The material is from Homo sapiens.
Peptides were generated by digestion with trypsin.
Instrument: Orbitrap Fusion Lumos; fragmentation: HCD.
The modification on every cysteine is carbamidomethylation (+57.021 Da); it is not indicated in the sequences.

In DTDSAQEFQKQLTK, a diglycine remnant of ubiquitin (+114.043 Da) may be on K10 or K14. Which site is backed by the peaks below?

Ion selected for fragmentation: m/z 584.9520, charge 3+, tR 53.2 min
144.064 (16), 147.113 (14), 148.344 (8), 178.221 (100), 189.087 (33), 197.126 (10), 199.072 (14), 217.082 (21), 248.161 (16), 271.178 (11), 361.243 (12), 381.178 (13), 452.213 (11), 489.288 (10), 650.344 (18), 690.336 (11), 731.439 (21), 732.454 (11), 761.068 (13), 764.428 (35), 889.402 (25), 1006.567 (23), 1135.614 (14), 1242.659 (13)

Compatible with y1 at 147.113, y2 at 248.161 and y3 at 361.243: K10. Not compatible: K14. The peptide is DTDSAQEFQK[+114.0429]QLTK, with the modification on K10.

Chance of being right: 0.99
Peak identities: 147.113 y1 +K, 248.161 y2 +T, 361.243 y3 +L, 731.439 y5 +K[+114.0429]Q, 1006.567 y7 +FQ, 1135.614 y8 +E, 217.082 b2 +DT, 199.072 b2-H2O, 189.087 a2